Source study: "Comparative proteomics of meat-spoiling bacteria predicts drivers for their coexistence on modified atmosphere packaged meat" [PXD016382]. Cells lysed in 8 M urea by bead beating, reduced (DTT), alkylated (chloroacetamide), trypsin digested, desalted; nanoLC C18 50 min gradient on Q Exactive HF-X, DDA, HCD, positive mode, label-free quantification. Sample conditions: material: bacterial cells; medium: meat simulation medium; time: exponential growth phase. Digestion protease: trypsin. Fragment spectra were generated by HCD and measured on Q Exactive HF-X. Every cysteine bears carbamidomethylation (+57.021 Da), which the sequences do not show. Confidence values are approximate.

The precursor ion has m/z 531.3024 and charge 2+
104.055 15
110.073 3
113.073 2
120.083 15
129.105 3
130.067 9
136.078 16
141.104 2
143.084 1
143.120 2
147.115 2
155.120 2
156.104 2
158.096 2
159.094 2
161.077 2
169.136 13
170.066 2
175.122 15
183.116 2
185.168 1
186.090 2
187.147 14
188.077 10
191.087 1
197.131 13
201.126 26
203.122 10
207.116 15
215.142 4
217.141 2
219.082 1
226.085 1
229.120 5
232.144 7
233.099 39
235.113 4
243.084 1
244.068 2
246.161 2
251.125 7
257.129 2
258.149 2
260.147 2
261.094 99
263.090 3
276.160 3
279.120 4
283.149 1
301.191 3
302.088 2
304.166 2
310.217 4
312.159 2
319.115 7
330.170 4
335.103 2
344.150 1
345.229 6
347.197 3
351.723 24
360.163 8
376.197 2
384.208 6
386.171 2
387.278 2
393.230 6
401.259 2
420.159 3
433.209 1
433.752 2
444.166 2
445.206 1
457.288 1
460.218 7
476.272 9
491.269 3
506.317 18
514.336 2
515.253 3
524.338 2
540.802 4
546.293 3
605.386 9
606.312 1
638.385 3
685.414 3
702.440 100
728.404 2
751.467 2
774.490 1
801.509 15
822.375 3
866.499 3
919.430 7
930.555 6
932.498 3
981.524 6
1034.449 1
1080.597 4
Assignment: MEVPVIFAR
Estimated probability: 99%
Alternatives: none
Intensity explained: 62%
Bond coverage: 8 of 8
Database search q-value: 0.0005
Protein's organism: Carnobacterium divergens
Precursor neutral mass: 1060.590 Da
Order not fixed by the main ion series: none
Peak labels: 702.440 y6, 261.094 b2, 233.099 a2, 201.126 internal EV-CO, 351.723 y6++, 506.317 y4, 801.509 y7, 104.055 Imm-M, 120.083 Imm-F, 175.122 y1, 197.131 internal VP, 169.136 internal VP-CO, 605.386 y5, 360.163 b3, 393.230 y3, 930.555 y8, 229.120 internal EV, 310.217 internal PVI, 685.414 y6-NH3, 158.096 y1-NH3, 401.259 y7++, 246.161 y2, 243.084 b2-H2O, 457.288 internal PVIF
Apparently also in the isolation window: AYFMVDDLNHLVR [z=3] - 235.113 b2, 387.278 y3, 524.338 y4, 638.385 y5, 751.467 y6, 866.499 y7, 981.524 y8, 1080.597 y9